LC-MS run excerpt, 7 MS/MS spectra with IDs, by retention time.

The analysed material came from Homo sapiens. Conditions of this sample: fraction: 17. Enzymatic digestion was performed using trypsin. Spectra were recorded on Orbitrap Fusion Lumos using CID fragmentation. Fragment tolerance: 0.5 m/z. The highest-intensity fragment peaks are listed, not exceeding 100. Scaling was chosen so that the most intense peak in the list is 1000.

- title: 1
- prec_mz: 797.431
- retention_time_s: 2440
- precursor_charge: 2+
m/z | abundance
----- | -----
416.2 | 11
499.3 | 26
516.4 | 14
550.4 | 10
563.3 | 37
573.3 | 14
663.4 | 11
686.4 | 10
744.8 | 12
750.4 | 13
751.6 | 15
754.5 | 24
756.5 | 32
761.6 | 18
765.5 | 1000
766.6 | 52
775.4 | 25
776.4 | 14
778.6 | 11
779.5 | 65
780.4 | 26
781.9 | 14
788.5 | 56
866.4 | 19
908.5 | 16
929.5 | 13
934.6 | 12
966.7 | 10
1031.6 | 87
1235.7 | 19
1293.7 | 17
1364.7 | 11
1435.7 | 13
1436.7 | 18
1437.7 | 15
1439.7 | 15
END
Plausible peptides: {"(+229.16)-EGM(+15.99)PPSSLSSK(+229.16)": "highly likely"}
Calculated monoisotopic mass: 1592.8486 Da; Explained intensity: 10%; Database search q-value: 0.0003; Taxon: Homo sapiens; Measured neutral mass: 1592.847 Da
Interpreted peaks: 563.3 (b3), 788.5 (prec-18^2+), 1031.6 (y8)

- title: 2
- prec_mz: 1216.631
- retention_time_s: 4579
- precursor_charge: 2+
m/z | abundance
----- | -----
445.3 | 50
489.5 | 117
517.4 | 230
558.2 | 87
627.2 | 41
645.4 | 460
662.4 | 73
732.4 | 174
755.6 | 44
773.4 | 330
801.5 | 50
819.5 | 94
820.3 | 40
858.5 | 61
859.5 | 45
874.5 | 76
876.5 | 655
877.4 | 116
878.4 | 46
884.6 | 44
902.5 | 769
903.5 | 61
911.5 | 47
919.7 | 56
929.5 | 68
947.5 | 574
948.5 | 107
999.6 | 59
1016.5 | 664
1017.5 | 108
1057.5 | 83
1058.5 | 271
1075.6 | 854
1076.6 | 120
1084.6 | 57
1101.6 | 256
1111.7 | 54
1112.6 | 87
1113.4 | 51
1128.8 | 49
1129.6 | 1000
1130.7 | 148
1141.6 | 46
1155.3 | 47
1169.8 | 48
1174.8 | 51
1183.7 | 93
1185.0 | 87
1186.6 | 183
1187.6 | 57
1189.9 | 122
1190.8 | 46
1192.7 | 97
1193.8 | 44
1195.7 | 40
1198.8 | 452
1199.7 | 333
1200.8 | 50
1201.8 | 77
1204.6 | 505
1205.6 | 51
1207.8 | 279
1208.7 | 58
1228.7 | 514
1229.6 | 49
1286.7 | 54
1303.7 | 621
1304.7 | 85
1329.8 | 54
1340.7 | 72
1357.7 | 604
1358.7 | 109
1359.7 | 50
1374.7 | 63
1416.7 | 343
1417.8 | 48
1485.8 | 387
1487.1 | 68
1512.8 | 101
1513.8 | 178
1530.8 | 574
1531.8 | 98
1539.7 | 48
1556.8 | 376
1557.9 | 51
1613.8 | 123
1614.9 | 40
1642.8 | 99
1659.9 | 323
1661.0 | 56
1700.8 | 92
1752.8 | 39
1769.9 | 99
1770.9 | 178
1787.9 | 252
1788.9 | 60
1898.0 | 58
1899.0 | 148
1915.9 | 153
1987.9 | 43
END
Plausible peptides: {"(+229.16)-SSLQQENLVEQAGSSSLVNGR": "almost certain"}
Calculated monoisotopic mass: 2431.2506 Da; Explained intensity: 86%; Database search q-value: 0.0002; Taxon: Homo sapiens; Measured neutral mass: 2431.247 Da
Interpreted peaks: 445.3 (y4), 489.5 (a3), 517.4 (b3), 558.2 (y5), 645.4 (y6 or b4), 732.4 (y7), 755.6 (b5-18), 773.4 (b5), 801.5 (y8-18), 819.5 (y8), 820.3 (y8 isotope), 858.5 (y9-18), 874.5 (a6), 876.5 (y9), 877.4 (y9 isotope), 884.6 (b6-18), 902.5 (b6), 903.5 (b6 isotope), 929.5 (y10-18), 947.5 (y10), 948.5 (y10 isotope), 999.6 (b7-17), 1016.5 (b7), 1017.5 (b7 isotope), 1057.5 (y11-18), 1058.5 (y11-17 or y20^2+), 1075.6 (y11), 1076.6 (y11 isotope), 1101.6 (a8), 1111.7 (b8-18), 1112.6 (b8-17), 1113.4 (b8-17 isotope), 1129.6 (b8), 1130.7 (b8 isotope), 1186.6 (y12-18), 1204.6 (y12), 1205.6 (y12 isotope), 1207.8 (prec-18^2+), 1228.7 (b9), 1229.6 (b9 isotope), 1286.7 (y13-17), 1303.7 (y13), 1304.7 (y13 isotope), 1329.8 (a10), 1340.7 (b10-17), 1357.7 (b10), 1358.7 (b10 isotope), 1416.7 (y14), 1417.8 (y14 isotope), 1485.8 (b11), 1512.8 (y15-18), 1513.8 (y15-17), 1530.8 (y15), 1531.8 (y15 isotope), 1556.8 (b12), 1557.9 (b12 isotope), 1613.8 (b13), 1614.9 (b13 isotope), 1642.8 (y16-17), 1659.9 (y16), 1661.0 (y16 isotope), 1700.8 (b14), 1769.9 (b15-18 or y17-18), 1770.9 (b15-17 or y17-17), 1787.9 (y17 or b15), 1898.0 (y18-18), 1899.0 (y18-17), 1915.9 (y18), 1987.9 (b17)

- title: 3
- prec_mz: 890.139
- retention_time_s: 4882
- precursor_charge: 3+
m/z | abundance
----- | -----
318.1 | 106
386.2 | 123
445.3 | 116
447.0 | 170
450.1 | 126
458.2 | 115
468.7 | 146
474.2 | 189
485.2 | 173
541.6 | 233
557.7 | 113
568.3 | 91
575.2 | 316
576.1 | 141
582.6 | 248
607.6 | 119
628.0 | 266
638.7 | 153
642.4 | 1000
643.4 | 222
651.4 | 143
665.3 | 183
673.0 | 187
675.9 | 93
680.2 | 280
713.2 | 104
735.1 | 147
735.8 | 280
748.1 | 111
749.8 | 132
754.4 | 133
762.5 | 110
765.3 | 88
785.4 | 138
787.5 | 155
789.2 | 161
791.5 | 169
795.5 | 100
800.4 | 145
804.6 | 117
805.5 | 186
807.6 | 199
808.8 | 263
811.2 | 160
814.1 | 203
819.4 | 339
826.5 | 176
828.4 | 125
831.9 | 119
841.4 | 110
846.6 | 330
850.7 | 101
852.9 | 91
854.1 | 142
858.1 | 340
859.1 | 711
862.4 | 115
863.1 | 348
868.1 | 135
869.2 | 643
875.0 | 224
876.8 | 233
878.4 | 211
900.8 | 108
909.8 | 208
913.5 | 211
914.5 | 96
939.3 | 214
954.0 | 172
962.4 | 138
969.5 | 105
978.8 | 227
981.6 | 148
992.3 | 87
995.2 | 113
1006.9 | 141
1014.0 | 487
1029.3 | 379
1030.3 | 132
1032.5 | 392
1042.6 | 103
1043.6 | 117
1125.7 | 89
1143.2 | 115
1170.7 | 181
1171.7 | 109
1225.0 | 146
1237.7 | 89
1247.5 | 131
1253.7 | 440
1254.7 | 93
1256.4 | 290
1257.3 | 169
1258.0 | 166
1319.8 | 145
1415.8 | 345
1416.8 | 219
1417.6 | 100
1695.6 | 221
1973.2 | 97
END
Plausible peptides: {"(+229.16)-RQQQLAGNGAPFEESLAPLQER": "almost certain"}
Calculated monoisotopic mass: 2667.3932 Da; Explained intensity: 24%; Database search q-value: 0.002; Taxon: Homo sapiens; Measured neutral mass: 2667.395 Da
Interpreted peaks: 386.2 (b1 or b4^2+), 642.4 (y5 or b3), 675.9 (b11^2+), 749.8 (b12^2+), 814.1 (b13^2+), 826.5 (y7), 858.1 (y16^2+), 878.4 (b14^2+), 913.5 (y8), 914.5 (y8 isotope), 978.8 (b16^2+), 1014.0 (y19^2+ or b17^2+), 1042.6 (y9), 1125.7 (b8), 1253.7 (b10), 1254.7 (b10 isotope), 1415.8 (y12), 1416.8 (y12 isotope)

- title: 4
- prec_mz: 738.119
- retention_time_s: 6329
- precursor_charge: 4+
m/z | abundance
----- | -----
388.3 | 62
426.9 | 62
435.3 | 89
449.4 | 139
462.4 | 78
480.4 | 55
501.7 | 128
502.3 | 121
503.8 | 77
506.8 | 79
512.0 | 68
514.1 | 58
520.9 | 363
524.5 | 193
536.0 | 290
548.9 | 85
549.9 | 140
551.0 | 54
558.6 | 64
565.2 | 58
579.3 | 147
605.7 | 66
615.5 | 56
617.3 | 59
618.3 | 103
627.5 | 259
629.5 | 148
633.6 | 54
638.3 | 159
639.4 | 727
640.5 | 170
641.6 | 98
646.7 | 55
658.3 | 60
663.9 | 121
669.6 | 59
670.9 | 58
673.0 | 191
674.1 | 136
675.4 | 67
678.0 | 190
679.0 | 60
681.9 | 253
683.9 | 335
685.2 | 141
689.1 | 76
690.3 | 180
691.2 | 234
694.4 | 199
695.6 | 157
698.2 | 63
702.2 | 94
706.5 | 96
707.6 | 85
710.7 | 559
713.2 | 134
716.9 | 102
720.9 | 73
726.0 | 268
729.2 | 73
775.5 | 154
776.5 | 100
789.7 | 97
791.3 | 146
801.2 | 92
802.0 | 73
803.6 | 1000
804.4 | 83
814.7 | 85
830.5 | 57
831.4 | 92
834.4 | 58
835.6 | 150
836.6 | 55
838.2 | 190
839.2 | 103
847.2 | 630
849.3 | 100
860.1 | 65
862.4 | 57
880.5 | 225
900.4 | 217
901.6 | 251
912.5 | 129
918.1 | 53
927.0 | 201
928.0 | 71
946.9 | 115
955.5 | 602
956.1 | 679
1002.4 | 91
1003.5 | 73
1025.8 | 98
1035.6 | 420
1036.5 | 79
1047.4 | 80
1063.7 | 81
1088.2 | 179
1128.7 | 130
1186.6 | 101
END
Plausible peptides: {"(+229.16)-HIVDWC(+57.02)GC(+57.02)SPNDFK(+229.16)PQDFLR": "almost certain"}
Calculated monoisotopic mass: 2948.4467 Da; Explained intensity: 31%; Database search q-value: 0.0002; Taxon: Homo sapiens; Measured neutral mass: 2948.447 Da
Interpreted peaks: 435.3 (y3), 480.4 (b2), 520.9 (b6^2+), 579.3 (b3), 629.5 (b8^2+), 673.0 (b9^2+), 694.4 (b4), 775.5 (y6), 776.5 (y6 isotope), 803.6 (y11^2+), 847.2 (y12^2+), 880.5 (b5), 927.0 (y13^2+), 955.5 (y14^2+), 1035.6 (y15^2+), 1088.2 (b14^2+), 1128.7 (y16^2+)

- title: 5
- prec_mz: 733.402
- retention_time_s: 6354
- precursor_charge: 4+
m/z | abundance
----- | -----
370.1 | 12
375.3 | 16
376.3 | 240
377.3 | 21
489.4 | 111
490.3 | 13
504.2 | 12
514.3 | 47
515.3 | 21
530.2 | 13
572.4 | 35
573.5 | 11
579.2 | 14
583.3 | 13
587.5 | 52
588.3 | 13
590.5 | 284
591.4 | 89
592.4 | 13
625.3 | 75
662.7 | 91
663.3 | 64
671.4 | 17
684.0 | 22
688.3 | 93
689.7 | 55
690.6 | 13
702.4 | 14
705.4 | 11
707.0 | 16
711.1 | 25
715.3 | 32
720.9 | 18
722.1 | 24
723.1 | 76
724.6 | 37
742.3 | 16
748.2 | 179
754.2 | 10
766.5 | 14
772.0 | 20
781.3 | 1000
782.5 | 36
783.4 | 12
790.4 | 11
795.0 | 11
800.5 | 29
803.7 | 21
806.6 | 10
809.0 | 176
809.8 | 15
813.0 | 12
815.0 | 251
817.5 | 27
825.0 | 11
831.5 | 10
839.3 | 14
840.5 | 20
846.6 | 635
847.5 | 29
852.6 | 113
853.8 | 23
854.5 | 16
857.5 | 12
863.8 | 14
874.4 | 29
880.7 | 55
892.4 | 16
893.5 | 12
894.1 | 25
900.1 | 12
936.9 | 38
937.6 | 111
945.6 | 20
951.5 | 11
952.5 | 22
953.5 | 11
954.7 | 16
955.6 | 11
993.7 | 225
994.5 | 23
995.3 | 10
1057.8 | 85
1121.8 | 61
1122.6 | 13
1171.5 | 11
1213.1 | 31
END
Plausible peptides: {"(+229.16)-WEDRGPSGQGQGQFLIQQVTLK(+229.16)": "almost certain"}
Calculated monoisotopic mass: 2929.5816 Da; Explained intensity: 26%; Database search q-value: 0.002; Taxon: Homo sapiens; Measured neutral mass: 2929.579 Da
Interpreted peaks: 376.3 (y1), 377.3 (y1 isotope), 489.4 (y2), 490.3 (y2 isotope), 590.5 (y3), 591.4 (y3 isotope), 689.7 (y4), 690.6 (y4 isotope), 800.5 (y5-17), 817.5 (y5), 880.7 (b14^2+), 945.6 (y6), 952.5 (b6-18), 953.5 (b6-18 isotope), 993.7 (b16^2+), 1057.8 (b17^2+ or b7), 1121.8 (b18^2+)

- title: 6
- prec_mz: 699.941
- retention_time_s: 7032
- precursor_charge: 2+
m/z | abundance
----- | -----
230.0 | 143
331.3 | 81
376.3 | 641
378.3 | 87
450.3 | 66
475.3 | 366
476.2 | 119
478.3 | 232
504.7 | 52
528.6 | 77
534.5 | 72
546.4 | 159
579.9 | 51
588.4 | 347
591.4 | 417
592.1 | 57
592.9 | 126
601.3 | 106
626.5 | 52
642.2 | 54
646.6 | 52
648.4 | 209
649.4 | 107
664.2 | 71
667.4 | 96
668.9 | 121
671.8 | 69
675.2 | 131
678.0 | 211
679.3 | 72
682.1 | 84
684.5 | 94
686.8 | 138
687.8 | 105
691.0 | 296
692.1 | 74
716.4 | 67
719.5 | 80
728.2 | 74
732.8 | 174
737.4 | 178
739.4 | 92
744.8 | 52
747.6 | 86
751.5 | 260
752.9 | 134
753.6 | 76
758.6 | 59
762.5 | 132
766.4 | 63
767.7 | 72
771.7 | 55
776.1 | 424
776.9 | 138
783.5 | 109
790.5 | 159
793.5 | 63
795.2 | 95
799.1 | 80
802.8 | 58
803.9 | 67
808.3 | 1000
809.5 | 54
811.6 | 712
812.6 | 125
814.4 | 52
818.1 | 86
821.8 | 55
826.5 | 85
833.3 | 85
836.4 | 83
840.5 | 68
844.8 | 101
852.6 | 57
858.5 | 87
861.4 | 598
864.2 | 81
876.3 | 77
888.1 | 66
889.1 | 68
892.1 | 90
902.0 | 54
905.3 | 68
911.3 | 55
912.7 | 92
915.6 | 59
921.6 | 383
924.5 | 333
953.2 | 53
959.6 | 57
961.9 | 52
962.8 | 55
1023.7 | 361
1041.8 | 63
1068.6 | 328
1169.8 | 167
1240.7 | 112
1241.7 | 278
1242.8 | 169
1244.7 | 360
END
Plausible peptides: {"(+229.16)-TFLGYLVK(+229.16)": "almost certain"}
Calculated monoisotopic mass: 1397.8688 Da; Explained intensity: 38%; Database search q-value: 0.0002; Taxon: Homo sapiens; Measured neutral mass: 1397.867 Da
Interpreted peaks: 331.3 (b1), 376.3 (y1), 450.3 (a2), 475.3 (y2), 476.2 (y2 isotope), 478.3 (b2), 588.4 (y3), 591.4 (b3), 648.4 (b4), 649.4 (b4 isotope), 691.0 (prec-18^2+), 751.5 (y4), 783.5 (a5), 793.5 (b5-18), 811.6 (b5), 812.6 (b5 isotope), 921.6 (y6), 924.5 (b6), 1023.7 (b7), 1068.6 (y7)

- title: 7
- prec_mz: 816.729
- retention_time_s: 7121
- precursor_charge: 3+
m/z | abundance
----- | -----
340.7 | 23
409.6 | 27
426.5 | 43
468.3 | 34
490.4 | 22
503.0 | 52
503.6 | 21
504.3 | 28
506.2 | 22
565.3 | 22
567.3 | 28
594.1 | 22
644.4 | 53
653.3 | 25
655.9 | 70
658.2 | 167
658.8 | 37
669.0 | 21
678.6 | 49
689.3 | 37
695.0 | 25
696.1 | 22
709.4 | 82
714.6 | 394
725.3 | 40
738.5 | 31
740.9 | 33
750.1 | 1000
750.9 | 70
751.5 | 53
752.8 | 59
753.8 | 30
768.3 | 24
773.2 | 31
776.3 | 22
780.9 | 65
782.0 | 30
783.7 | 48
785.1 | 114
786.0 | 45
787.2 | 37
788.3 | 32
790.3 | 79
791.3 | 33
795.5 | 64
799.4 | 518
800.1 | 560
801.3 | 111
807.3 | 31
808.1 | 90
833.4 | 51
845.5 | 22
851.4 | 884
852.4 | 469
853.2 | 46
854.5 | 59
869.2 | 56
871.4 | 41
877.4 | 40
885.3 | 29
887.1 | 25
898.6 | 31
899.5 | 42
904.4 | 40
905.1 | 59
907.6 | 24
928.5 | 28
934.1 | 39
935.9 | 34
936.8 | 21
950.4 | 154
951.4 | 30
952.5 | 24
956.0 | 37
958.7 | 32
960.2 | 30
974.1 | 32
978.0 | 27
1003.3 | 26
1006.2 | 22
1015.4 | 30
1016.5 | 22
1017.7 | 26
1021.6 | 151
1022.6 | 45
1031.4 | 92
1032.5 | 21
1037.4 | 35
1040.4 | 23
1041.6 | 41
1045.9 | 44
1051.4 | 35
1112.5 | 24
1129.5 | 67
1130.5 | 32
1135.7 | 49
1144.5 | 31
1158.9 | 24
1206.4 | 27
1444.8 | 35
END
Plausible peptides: {"(+229.16)-QYFSEM(+15.99)PWLAVPYTDEAR": "highly likely"}
Calculated monoisotopic mass: 2447.1670 Da; Explained intensity: 51%; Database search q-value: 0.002; Taxon: Homo sapiens; Measured neutral mass: 2447.165 Da
Interpreted peaks: 658.2 (b8^2+), 709.4 (y12^2+), 714.6 (b9^2+), 750.1 (b10^2+), 799.4 (b11^2+), 851.4 (y7), 852.4 (y7 isotope), 950.4 (y8), 951.4 (y8 isotope), 1021.6 (y9), 1022.6 (y9 isotope), 1031.4 (b6), 1032.5 (b6 isotope)